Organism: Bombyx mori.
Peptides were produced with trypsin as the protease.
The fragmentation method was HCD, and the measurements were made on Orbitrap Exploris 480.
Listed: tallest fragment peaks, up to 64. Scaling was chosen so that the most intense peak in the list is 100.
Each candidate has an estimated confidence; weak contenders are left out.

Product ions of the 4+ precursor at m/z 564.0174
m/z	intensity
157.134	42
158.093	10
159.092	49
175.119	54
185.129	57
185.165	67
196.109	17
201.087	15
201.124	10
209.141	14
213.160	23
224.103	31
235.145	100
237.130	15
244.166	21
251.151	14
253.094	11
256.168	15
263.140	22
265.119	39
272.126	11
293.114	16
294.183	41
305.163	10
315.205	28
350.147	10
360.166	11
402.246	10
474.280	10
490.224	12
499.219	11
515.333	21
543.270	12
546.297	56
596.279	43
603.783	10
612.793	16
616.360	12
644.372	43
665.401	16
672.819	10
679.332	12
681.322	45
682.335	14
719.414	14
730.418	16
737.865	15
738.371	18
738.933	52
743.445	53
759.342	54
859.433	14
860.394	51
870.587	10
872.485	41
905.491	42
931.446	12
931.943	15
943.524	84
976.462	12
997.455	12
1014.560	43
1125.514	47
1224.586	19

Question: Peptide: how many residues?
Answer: The peptide has 20 residues.

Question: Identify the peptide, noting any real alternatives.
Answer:
1. VYEGSGWLHVGAHTYGYNSR | confident

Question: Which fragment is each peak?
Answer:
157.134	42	unknown
158.093	10	y1-NH3
159.092	49	immonium W
175.119	54	y1
185.129	57	unknown
185.165	67	unknown
196.109	17	unknown
201.087	15	unknown
201.124	10	unknown
209.141	14	unknown
213.160	23	unknown
224.103	31	unknown
235.145	100	a2
237.130	15	unknown
244.166	21	unknown
251.151	14	unknown
253.094	11	unknown
256.168	15	unknown
263.140	22	b2
265.119	39	unknown
272.126	11	unknown
293.114	16	unknown
294.183	41	unknown
305.163	10	unknown
315.205	28	unknown
350.147	10	unknown
360.166	11	unknown
402.246	10	unknown
474.280	10	unknown
490.224	12	y8-H2O^2
499.219	11	unknown
515.333	21	unknown
543.270	12	unknown
546.297	56	unknown
596.279	43	y5
603.783	10	y11-H2O^2
612.793	16	y11^2
616.360	12	unknown
644.372	43	unknown
665.401	16	unknown
672.819	10	y12-NH3^2
679.332	12	unknown
681.322	45	y12^2
682.335	14	unknown
719.414	14	unknown
730.418	16	unknown
737.865	15	y13^2
738.371	18	y13^2 iso1
738.933	52	unknown
743.445	53	unknown
759.342	54	y6
859.433	14	unknown
860.394	51	y7
870.587	10	unknown
872.485	41	unknown
905.491	42	unknown
931.446	12	y17^2
931.943	15	y17^2 iso1
943.524	84	unknown
976.462	12	unknown
997.455	12	y8
1014.560	43	unknown
1125.514	47	y10
1224.586	19	y11

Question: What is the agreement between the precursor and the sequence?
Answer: Error +0.3 ppm vs. calculated m/z 564.0173.

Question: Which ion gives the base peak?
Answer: The ion a2 gives the peak at m/z 235.145; it corresponds to the first 2 residues (VY), charge 1+, minus CO.